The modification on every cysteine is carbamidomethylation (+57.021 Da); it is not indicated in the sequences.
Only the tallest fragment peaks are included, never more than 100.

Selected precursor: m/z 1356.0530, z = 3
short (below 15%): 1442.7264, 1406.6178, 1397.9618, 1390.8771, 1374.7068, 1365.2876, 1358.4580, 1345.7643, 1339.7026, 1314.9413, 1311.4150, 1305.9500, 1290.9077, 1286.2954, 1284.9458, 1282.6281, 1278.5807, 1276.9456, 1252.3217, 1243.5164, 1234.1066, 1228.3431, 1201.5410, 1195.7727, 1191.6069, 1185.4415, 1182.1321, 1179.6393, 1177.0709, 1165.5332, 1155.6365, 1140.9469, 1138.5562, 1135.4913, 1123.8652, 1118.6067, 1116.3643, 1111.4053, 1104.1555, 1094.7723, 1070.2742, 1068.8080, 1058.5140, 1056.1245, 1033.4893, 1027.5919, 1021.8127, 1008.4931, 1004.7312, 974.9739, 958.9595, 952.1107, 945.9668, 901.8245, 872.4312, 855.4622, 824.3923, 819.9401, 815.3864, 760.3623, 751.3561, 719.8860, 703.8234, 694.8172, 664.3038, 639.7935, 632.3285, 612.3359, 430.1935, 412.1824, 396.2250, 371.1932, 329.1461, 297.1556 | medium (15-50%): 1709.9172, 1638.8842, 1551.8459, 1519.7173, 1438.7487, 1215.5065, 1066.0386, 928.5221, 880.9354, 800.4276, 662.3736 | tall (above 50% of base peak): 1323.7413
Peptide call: [+42.0106]-SAAGTPHPAM[+15.9949]ADLQLQLEQLLLASLDPAQVKPASEQLR
Probability correct: 99%
Runners-up: nothing close
Modifications: acetylation on the N-terminus and oxidation on M10 | Chemical formula: C177H293N49O58S | Monoisotopic mass: 4065.1205 Da | Cleavages seen: 19 of 37 | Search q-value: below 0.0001 | From protein: HEAT repeat-containing protein (BN1205_024070, B9PGR6) | Position in protein: 2-39 | Residues the ladder does not order: S1-G4, P6-H7, P8-L13, E18-L20, P27-A28, P32-A33, S34-R38
Assigned peaks:
297.1556	internal-PAQ
329.1461	b(4)
371.1932	internal-QLE
396.2250	internal-PAQV
412.1824	b(5)-H2O
430.1935	b(5)
632.3285	y(5)
639.7935	b(13) 2+
662.3736	y(12) 2+
664.3038	b(7)
694.8172	b(14)-H2O 2+
703.8234	b(14) 2+
719.8860	y(13) 2+
751.3561	b(15)-H2O 2+
760.3623	b(15) 2+
800.4276	y(7)
815.3864	b(16)-H2O 2+
819.9401	y(15) 2+
824.3923	b(16) 2+
855.4622	y(16) 2+
872.4312	b(17)-NH3 2+
880.9354	b(17) 2+
928.5221	y(8)
1027.5919	y(9)
1066.0386	b(20) 2+
1155.6365	y(10)
1278.5807	b(13)
1323.7413	y(12)
1438.7487	y(13)
1519.7173	b(15)
1551.8459	y(14)
1638.8842	y(15)
1709.9172	y(16)

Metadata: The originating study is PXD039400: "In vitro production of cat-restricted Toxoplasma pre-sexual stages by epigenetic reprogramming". Species listed for the study: Homo sapiens and Toxoplasma gondii RH. Conditions of this sample: strain: RH AP2XII-1 mAID / AP2XI-2 mAID; material: infected human foreskin fibroblast cells; genotype: AP2XII-1 and AP2XI-2 conditional double knockdown (auxin-inducible degron); treatment: indole-3-acetic acid (AP2 depletion); time: 48 h; medium: DMEM with 10% fetal bovine serum. Peptides were produced with trypsin as the protease. MS used: Q Exactive HF.